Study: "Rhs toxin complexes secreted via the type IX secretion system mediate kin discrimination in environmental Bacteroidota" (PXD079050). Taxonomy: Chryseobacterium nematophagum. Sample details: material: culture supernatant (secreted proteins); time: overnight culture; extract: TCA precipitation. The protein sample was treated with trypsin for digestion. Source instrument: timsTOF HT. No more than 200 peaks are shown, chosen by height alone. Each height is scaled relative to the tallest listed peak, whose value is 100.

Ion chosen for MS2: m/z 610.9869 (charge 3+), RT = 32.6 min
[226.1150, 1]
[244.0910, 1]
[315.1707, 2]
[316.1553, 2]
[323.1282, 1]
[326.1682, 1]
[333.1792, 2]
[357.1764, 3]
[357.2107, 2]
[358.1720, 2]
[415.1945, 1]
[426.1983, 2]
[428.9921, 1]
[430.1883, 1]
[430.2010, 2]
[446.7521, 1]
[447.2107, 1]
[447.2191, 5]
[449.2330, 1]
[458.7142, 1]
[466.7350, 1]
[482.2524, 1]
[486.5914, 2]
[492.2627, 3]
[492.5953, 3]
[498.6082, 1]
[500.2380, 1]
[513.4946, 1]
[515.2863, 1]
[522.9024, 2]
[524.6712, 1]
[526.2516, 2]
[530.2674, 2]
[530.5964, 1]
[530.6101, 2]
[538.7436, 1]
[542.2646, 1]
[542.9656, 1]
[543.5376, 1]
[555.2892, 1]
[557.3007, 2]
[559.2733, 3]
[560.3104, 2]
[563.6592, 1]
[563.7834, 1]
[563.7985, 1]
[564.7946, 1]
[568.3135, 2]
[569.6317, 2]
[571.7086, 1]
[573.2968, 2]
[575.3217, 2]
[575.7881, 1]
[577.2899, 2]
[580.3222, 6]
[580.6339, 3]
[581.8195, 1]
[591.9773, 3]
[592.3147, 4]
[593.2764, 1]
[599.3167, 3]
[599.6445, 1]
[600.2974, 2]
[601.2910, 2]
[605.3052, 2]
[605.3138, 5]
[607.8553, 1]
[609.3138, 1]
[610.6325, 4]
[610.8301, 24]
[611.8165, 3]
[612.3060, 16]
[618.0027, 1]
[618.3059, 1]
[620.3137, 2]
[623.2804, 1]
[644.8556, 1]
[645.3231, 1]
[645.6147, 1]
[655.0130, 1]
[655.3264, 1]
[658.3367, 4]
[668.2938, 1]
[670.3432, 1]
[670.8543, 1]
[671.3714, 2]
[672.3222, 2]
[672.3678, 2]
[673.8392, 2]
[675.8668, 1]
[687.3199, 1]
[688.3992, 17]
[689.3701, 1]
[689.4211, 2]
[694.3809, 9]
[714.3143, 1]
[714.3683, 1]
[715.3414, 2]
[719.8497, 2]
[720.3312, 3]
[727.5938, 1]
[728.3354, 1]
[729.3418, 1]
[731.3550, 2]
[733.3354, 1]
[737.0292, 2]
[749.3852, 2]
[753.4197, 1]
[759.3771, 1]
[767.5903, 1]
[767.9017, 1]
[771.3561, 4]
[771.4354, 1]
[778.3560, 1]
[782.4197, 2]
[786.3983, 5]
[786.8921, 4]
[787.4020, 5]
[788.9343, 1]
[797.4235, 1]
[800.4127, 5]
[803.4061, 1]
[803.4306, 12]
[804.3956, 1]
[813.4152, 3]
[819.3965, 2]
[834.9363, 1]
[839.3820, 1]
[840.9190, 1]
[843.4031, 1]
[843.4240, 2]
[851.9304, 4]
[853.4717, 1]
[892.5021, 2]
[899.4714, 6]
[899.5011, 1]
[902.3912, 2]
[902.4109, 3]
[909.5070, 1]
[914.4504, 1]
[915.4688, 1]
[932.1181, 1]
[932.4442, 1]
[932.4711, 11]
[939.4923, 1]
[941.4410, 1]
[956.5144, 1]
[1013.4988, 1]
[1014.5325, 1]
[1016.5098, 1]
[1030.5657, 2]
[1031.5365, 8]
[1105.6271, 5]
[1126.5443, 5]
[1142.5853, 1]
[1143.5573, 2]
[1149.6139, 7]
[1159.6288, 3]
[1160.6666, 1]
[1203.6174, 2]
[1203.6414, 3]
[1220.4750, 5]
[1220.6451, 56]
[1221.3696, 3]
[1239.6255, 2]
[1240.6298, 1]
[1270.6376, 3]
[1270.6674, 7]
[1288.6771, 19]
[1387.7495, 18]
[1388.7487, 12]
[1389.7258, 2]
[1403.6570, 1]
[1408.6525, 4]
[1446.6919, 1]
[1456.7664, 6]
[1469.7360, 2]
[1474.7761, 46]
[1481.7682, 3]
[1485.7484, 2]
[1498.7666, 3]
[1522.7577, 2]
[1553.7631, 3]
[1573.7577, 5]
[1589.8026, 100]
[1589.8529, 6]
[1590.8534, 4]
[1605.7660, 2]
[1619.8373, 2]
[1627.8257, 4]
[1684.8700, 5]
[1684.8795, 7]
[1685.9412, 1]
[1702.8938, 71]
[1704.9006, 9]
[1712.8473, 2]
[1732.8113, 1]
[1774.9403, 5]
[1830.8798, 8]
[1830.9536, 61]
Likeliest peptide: GALDSVEKVQ[Deamidated]DLKNEGK, 0.99
Modifications: deamidation on Q10 | Monoisotopic mass: 1829.9371 Da | Matched intensity: 57% | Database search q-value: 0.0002 | Order not shown by the fragments: none
Peak labels: 333.1792 (y3), 447.2191 (y4), 575.3217 (y5), 688.3992 (y6), 803.4306 (y7), 932.4711 (y8), 466.7350 (y8++), 1031.5365 (y9), 1159.6288 (y10), 580.3222 (y10++), 1288.6771 (y11), 1387.7495 (y12), 694.3809 (y12++), 1474.7761 (y13), 1589.8026 (y14), 530.6101 (y14+++), 1702.8938 (y15), 591.9773 (y16+++), 357.1764 (b4), 672.3222 (b7), 800.4127 (b8), 899.4714 (b9), 1143.5573 (b11), 1498.7666 (b14), 1627.8257 (b15), 1684.8700 (b16), 315.1707 (y3-H2O), 316.1553 (y3-NH3), 430.2010 (y4-NH3), 557.3007 (y5-H2O), 671.3714 (y6-NH3), 786.3983 (y7-NH3), 914.4504 (y8-H2O), 1014.5325 (y9-NH3), 1142.5853 (y10-NH3), 1270.6674 (y11-H2O), 1456.7664 (y13-H2O), 1684.8795 (y15-H2O), 843.4240 (y15-NH3++), 426.1983 (b5-H2O), 782.4197 (b8-H2O), 1126.5443 (b11-NH3), 1239.6255 (b12-NH3), 620.3137 (b12-NH3++), 1481.7682 (b14-NH3), 605.3138 (precursor-NH3+++), 1830.9536 (precursor), 244.0910 (int(NE)), 592.3147 (y16+++ isotope), 787.4020 (y7-NH3 isotope), 1240.6298 (b12-NH3 isotope), 1388.7487 (y12 isotope)